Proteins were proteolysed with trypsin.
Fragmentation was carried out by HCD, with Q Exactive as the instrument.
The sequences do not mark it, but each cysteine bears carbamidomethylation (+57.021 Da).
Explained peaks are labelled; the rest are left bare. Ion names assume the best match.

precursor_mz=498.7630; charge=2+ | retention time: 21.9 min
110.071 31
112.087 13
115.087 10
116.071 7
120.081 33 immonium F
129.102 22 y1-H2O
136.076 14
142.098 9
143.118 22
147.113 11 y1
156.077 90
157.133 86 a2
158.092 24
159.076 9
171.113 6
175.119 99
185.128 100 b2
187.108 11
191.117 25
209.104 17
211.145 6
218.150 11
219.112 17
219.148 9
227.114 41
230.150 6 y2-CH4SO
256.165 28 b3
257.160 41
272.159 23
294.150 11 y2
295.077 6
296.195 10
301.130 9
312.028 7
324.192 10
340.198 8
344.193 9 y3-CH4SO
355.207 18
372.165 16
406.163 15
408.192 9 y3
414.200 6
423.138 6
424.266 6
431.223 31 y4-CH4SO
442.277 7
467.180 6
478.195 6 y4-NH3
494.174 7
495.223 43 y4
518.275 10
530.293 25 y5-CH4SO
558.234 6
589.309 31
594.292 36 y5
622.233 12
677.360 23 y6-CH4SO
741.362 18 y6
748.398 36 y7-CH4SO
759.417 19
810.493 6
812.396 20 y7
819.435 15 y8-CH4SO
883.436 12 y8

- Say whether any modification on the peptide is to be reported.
  Yes, the following: oxidation on M8.

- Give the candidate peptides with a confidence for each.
  LAAFVSNM(+15.99)K [confident]

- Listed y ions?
  y1, y2, y3, y4, y5, y6, y7 and y8.

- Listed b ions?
  b2 and b3.

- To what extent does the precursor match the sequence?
  Calculated m/z: 498.7628; error: +0.4 ppm.